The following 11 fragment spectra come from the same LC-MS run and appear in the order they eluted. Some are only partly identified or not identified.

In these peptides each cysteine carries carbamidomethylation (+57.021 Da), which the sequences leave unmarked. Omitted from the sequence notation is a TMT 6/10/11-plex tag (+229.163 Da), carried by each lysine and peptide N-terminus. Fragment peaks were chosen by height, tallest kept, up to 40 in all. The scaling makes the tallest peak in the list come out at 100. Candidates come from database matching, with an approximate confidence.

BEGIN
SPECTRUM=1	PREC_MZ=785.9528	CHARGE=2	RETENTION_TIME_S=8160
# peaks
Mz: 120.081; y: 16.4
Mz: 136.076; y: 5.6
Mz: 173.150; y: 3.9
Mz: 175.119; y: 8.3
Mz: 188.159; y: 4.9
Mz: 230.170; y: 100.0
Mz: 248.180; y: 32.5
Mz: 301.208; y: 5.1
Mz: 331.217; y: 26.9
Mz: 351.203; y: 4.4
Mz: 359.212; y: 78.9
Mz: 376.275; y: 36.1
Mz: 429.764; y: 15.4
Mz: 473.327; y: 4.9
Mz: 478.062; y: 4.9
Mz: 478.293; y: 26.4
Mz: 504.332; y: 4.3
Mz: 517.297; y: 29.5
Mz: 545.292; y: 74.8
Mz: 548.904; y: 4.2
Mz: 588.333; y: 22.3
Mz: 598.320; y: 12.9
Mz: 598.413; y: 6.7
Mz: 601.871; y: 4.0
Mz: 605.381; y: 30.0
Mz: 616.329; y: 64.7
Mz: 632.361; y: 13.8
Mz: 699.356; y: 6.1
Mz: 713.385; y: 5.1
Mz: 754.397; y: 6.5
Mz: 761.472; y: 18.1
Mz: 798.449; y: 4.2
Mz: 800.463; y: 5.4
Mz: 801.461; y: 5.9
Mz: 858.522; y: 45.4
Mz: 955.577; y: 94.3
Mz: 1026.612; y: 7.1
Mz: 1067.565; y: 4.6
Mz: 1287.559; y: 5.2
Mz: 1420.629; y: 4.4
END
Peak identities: tag ion 230.170; y7 955.577; b1 359.212; b2 545.292; b3 616.329; y6 858.522; y1 376.275; y3 605.381; a2 517.297; a1 331.217; y7++ 478.293; a3 588.333; y5 761.472; y6++ 429.764; b3-H2O 598.320; y8 1026.612; b4 713.385; b8 1067.565; internal PPGV 351.203; y2 504.332
Call: EWAPPGVTQK
Match confidence: 99%

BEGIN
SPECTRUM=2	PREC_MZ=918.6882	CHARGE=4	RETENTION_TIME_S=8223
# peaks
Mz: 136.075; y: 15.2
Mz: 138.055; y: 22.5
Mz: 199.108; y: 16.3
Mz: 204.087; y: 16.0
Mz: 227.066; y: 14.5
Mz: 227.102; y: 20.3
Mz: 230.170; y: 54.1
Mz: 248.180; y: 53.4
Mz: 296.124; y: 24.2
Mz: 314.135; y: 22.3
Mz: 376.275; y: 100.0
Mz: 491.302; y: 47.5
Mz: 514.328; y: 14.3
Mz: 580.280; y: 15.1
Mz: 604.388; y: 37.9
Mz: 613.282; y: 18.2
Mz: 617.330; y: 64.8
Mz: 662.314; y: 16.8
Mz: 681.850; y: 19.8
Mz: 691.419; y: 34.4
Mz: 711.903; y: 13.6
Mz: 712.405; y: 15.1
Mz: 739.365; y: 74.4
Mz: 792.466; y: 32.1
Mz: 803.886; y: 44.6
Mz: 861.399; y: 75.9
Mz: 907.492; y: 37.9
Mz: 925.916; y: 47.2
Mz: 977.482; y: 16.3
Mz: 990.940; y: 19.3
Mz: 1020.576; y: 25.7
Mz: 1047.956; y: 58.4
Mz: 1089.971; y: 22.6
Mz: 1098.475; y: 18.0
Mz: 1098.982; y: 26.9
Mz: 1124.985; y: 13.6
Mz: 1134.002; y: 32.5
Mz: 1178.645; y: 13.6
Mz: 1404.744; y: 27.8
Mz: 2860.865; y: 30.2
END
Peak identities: y1 376.275; b16++ 861.399; b14++ 739.365; b12++ 617.330; b19++ 1047.956; tag ion 230.170; y2 491.302; b17++ 925.916; b15++ 803.886; y3 604.388; y6 907.492; y4 691.419; b21++ 1134.002; y5 792.466; y11 1404.744; b20++ isotope 1098.982; y7 1020.576; internal PES-H2O 296.124; b20-NH3++ 1089.971; internal PES 314.135; internal PE 227.102; b13++ 681.850; internal PESALD 613.282; b20++ 1098.475; internal PE-CO 199.108; b3 514.328; b21-H2O++ 1124.985; y9 1178.645
Call: GARPPAAGPGGDEDEDEEDTAPESALDTSLDK via the M+1 peak
Match confidence: 99%

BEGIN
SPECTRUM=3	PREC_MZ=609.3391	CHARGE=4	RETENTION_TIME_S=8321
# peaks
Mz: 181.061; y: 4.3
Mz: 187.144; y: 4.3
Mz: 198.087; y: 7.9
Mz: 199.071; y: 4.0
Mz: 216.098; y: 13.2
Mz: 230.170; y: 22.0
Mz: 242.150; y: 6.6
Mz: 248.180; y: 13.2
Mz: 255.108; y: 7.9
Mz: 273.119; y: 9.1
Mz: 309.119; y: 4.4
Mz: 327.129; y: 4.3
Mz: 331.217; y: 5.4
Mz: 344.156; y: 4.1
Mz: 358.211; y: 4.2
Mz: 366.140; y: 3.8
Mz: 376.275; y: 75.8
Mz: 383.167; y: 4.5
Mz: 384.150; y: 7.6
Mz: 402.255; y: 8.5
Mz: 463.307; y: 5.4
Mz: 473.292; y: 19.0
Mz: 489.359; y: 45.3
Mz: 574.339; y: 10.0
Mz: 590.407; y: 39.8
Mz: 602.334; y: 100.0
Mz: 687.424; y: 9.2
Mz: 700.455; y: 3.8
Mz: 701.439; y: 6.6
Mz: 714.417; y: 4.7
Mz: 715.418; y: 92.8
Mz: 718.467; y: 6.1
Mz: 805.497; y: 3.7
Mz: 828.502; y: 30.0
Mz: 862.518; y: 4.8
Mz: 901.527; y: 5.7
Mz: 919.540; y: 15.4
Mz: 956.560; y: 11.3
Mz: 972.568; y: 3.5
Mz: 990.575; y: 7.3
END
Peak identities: b4 602.334; b5 715.418; y1 376.275; y2 489.359; y3 590.407; b6 828.502; tag ion 230.170; b3 473.292; y7 919.540; internal QS 216.098; b7 956.560; a4 574.339; a5 687.424; internal SQG 273.119; b2 402.255; internal QS-H2O 198.087; internal SQG-H2O 255.108; y8 990.575; internal LQ 242.150; y4-NH3 701.439; y4 718.467; y7-H2O 901.527; b1 331.217; y6 862.518; internal QSQ 344.156; y4-H2O 700.455; y5 805.497; y8-H2O 972.568
Call: TAAELLQSQGSQAGGSQTLK via the M+1 peak
Match confidence: 98%

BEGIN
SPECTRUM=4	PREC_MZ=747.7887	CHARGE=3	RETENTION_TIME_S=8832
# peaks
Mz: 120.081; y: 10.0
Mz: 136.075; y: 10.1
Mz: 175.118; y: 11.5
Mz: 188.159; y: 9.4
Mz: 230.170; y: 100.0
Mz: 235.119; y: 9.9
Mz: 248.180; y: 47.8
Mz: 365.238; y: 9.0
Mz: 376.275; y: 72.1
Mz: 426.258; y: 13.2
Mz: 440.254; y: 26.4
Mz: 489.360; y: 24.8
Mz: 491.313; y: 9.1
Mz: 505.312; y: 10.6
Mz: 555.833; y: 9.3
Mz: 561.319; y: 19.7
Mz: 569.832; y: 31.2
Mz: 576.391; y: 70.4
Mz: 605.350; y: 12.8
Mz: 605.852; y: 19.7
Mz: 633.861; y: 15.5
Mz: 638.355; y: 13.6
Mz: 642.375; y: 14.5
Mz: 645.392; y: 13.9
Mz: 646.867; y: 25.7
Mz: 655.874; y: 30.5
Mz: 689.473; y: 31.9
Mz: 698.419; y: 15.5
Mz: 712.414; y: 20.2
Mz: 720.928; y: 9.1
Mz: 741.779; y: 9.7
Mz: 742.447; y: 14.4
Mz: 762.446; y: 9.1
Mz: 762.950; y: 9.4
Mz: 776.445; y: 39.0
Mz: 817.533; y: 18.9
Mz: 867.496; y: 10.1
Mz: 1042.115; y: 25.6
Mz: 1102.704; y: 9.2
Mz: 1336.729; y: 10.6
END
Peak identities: tag ion 230.170; y1 376.275; y3 576.391; b11++ 776.445; y4 689.473; b7++ 569.832; b9++ 655.874; b5-NH3++ 440.254; b9-H2O++ 646.867; y2 489.360; b10++ 712.414; b7-NH3++ 561.319; b8++ isotope 605.852; y5 817.533; b4-NH3 742.447; b3-NH3 645.392; b8++ 605.350; b6++ 505.312; Y immonium 136.075; b13-H2O++ 867.496; internal PH 235.119; precursor-NH3+++ 741.779; y8 1102.704; a1 365.238
Call: YLRPHLEATLQLSLK via the M+1 peak
Match confidence: 99%

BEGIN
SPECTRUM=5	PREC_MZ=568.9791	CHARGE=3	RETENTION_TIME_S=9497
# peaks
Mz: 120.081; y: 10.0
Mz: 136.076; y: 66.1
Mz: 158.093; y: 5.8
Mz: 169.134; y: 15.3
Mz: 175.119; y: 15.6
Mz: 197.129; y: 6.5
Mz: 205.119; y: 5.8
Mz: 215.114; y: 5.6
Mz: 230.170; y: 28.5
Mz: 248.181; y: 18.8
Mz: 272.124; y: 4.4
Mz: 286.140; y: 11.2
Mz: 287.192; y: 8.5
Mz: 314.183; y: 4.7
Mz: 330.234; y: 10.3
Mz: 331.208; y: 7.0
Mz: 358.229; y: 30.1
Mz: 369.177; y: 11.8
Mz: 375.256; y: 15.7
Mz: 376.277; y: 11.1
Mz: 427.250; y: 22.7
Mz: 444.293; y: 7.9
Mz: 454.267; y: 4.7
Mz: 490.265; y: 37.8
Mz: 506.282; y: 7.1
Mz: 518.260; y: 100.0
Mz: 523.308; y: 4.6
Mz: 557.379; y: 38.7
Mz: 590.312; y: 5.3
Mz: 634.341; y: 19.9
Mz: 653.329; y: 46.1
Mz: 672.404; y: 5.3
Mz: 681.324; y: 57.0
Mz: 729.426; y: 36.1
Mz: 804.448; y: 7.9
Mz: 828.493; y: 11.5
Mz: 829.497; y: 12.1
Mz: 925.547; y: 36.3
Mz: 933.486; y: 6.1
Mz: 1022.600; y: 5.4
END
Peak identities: b3 518.260; Y immonium 136.076; b4 681.324; a4 653.329; y5 557.379; a3 490.265; y9 925.547; y7 729.426; b2 358.229; tag ion 230.170; y1 175.119; internal PV-CO 169.134; y8 isotope 829.497; internal PVGD 369.177; y8 828.493; internal GDL 286.140; a2 330.234; b1 287.192; y4 444.293; y3 331.208; internal PV 197.129; y1-NH3 158.093; y2-NH3 215.114; y10 1022.600; y6 672.404; y3-NH3 314.183; internal VGD 272.124
Call: GACYPPVGDLLVGR via the M+2 peak
Match confidence: 99%

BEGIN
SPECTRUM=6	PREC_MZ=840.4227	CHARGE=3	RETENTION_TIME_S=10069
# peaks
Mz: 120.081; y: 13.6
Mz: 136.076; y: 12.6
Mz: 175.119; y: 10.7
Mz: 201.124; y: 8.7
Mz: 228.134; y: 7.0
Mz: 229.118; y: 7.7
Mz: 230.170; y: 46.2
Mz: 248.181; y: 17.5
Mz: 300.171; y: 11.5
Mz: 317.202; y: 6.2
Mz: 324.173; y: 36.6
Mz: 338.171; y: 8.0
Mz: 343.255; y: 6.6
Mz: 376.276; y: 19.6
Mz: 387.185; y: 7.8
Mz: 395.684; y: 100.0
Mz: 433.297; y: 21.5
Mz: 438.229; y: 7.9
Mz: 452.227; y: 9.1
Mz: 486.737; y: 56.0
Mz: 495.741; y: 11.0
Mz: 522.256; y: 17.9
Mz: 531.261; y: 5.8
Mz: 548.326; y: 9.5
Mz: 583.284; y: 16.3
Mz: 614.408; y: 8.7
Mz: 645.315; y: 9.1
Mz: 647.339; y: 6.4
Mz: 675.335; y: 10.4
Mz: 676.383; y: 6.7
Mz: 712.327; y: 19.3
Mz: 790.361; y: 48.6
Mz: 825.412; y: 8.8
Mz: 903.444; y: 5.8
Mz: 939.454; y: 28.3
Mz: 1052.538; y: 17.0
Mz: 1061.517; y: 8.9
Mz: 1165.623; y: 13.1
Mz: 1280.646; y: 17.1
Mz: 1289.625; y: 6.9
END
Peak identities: b6-CH4SO 790.361; tag ion 230.170; y8 939.454; y6 712.327; y11 1280.646; y9 1052.538; y5 583.284; F immonium 120.081; y10 1165.623; y1 175.119; b5-CH4SO 675.335; b9-CH4SO 1061.517; y7 825.412; internal DISA 387.185; b11-CH4SO 1289.625; b1 317.202; b7-CH4SO 903.444
Call: SSMGM(+15.99)DISAIDLINIESFSSR via the M+1 peak
Match confidence: 55%
Alternatives: SSM(+15.99)GMDISAIDLINIESFSSR via the M+1 peak - 35%

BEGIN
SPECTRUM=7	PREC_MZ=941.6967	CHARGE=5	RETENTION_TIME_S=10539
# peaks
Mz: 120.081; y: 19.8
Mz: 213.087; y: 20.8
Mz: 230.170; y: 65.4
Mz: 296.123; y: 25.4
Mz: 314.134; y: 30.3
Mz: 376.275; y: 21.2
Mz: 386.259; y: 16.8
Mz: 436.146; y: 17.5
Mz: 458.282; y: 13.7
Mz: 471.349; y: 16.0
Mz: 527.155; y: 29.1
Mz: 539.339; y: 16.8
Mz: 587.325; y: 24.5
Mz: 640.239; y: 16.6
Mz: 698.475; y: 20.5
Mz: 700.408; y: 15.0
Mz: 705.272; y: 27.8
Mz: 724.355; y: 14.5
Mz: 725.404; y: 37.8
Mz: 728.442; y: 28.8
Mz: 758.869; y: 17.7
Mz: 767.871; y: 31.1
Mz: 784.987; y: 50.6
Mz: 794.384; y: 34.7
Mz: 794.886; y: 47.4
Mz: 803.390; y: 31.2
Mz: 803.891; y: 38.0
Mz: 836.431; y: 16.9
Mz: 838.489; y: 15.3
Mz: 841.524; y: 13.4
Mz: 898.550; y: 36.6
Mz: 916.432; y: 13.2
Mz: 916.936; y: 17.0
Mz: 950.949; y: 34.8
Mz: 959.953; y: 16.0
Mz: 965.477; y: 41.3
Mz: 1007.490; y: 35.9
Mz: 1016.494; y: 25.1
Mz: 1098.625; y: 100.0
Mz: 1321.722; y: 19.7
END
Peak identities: y12 1098.625; tag ion 230.170; y14++ 784.987; b12-H2O++ isotope 794.886; b6 965.477; b12++ isotope 803.891; y16++ 898.550; b16-H2O++ 1007.490; b15-H2O++ 950.949; b12-H2O++ 794.384; b12++ 803.390; b11++ 767.871; internal PES 314.134; y13++ 728.442; internal PDTFED 705.272; internal PES-H2O 296.123; b16++ 1016.494; y7 587.325; internal PD 213.087; internal NILK 698.475; F immonium 120.081; b11-H2O++ 758.869; b14++ isotope 916.936; b5 836.431; b15++ 959.953; internal LK 471.349; y8 700.408; b10++ 724.355; b2 458.282; y15++ 841.524; b14++ 916.432
Call: IDSYQEPFTHSAPESIPDTFEDAVNILKPSTIIGVAGAGR via the M+3 peak
Match confidence: 85%

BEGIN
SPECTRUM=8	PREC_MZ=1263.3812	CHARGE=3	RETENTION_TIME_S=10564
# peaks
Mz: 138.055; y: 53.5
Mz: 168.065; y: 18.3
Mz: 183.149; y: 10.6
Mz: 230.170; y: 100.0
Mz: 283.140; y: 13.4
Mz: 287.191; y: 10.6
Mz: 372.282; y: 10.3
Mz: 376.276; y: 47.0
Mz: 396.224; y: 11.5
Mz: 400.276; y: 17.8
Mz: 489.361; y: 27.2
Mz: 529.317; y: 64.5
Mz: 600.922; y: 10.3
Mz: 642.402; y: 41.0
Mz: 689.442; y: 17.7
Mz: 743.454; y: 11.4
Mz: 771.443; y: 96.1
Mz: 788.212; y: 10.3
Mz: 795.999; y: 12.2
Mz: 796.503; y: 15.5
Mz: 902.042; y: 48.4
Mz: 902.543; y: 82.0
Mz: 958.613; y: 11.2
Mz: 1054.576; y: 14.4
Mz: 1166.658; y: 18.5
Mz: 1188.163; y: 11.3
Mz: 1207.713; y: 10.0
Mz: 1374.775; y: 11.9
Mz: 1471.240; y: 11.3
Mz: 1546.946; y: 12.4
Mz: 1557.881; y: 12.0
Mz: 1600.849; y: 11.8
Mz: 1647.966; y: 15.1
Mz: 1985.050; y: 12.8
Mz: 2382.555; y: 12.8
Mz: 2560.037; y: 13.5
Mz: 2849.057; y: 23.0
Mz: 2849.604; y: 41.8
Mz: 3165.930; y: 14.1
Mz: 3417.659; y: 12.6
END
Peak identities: tag ion 230.170; b5 771.443; y12++ isotope 902.543; b3 529.317; y12++ 902.042; y1 376.276; b4 642.402; y2 489.361; b10 1166.658; b2 400.276; y4 689.442; y10++ isotope 796.503; internal PGAG 283.140; y10++ 795.999; internal PGAGL 396.224; a5 743.454; y7 958.613; b1 287.191; a2 372.282
Call: GLELEPGAGLFVAQAGGADPDKFQGVIAELK via the M+3 peak
Match confidence: 90%

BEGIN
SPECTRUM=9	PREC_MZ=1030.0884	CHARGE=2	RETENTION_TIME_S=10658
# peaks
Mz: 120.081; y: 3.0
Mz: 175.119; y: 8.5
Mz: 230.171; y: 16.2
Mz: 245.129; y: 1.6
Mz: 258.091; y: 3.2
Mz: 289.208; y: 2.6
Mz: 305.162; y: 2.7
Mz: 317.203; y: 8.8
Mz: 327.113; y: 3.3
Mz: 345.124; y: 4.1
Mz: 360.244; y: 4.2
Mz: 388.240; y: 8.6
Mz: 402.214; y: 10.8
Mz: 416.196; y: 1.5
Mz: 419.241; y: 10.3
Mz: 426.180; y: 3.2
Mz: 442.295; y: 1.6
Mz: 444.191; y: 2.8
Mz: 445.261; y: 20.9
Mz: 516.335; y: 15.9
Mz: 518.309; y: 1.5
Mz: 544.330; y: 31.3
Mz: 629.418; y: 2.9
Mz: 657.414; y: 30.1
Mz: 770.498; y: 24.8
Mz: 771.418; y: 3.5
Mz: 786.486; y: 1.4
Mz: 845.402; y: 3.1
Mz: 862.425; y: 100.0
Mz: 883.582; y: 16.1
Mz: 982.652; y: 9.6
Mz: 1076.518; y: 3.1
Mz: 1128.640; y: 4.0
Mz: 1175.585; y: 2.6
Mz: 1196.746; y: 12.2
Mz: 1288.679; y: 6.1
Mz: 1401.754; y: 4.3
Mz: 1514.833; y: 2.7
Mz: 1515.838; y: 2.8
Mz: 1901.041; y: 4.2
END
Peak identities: y7 862.425; b4 544.330; b5 657.414; b6 770.498; b3 445.261; tag ion 230.171; b7 883.582; a4 516.335; b10 1196.746; y3-NH3 402.214; y3 419.241; b8 982.652; b1 317.203; b2 388.240; y1 175.119; y11 1288.679; y12 1401.754; a2 360.244; internal PCS 345.124; internal PCS-H2O 327.113; internal PC 258.091; y9 1076.518; y7-NH3 845.402; F immonium 120.081; a5 629.418; y13 isotope 1515.838; internal PCSV 444.191; y2-NH3 305.162; y13 1514.833; y10 1175.585; a1 289.208; internal PF 245.129; y4 518.309
Call: SAGVLLLVVDPCSVPFR via the M+1 peak
Match confidence: 99%

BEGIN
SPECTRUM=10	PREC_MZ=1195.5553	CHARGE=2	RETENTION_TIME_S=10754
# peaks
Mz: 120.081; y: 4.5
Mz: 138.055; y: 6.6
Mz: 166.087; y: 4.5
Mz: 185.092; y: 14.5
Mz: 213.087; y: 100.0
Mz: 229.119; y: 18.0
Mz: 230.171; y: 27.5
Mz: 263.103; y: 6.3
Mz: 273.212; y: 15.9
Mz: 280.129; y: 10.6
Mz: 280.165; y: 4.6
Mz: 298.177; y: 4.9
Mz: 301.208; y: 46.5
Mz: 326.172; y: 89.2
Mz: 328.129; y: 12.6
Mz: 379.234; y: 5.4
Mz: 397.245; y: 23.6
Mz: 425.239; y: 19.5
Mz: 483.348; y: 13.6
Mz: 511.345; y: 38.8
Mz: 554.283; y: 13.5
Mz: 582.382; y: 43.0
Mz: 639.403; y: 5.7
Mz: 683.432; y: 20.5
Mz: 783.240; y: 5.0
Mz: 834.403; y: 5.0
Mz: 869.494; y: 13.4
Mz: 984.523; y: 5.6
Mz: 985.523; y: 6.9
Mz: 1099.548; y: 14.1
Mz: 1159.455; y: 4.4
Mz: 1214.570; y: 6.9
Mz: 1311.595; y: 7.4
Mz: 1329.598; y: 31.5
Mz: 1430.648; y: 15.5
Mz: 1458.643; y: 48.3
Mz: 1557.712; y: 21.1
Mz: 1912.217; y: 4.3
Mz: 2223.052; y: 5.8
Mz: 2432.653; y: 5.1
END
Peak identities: internal PD 213.087; internal EVP 326.172; b12 1458.643; b1 301.208; b4 582.382; b3 511.345; b11 1329.598; tag ion 230.171; b13 1557.712; b5 683.432; internal VPDL 425.239; internal EV 229.119; a1 273.212; a12 1430.648; internal PD-CO 185.092; b9 1099.548; a3 483.348; internal PDLVE 554.283; b7 869.494; y2 280.129; b11-H2O 1311.595; b10 1214.570; b8 isotope 985.523; y2-NH3 263.103; b8 984.523; y1 166.087; F immonium 120.081
Call: APLATGEDDDDEVPDLVENF
Match confidence: 99%

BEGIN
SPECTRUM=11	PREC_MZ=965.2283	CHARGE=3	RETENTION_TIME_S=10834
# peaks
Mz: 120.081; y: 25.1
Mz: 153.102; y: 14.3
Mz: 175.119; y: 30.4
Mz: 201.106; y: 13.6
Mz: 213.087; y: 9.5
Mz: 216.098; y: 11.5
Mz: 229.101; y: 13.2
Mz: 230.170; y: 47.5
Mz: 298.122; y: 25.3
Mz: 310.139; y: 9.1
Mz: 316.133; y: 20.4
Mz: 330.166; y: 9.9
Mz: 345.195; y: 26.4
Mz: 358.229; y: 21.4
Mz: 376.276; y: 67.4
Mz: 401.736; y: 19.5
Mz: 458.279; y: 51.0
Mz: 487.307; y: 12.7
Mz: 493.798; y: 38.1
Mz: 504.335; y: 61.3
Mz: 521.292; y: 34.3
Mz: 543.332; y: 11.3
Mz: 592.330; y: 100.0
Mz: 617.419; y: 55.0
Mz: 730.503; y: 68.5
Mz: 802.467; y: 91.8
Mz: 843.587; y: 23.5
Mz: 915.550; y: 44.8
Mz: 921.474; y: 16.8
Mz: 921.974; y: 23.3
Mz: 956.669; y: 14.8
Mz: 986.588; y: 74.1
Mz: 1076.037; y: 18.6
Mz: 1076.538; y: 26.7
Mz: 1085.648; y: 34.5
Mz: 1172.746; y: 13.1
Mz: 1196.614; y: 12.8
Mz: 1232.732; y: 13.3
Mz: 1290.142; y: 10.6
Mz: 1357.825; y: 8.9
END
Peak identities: b3 592.330; b5 802.467; b7 986.588; y4 730.503; y1 376.276; y2 504.335; y3 617.419; tag ion 230.170; b6 915.550; b8 1085.648; b2 521.292; F immonium 120.081; y5 843.587; b1 358.229; y6 956.669; b9 1232.732; y8 1172.746; y2-NH3 487.307; internal SQ 216.098; internal SEL 330.166; y10 1357.825
Call: QYAPLLAVFSSQGQSELILLQK via the M+2 peak
Match confidence: 99%

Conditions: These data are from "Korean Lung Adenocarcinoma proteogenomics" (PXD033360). Species: Homo sapiens. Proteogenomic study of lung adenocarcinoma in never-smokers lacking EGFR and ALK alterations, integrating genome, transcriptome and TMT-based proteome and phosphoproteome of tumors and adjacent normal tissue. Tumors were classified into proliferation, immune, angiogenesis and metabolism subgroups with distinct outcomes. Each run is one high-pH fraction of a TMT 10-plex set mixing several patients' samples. Sample conditions: material: lung tissue; clinical group: never-smoker lung adenocarcinoma without EGFR or ALK alteration; extract: tryptic peptides, high-pH reversed-phase fraction, global proteome; fraction: 24. Protein cleavage by trypsin. Precursors were fragmented using HCD; instrument: Q Exactive.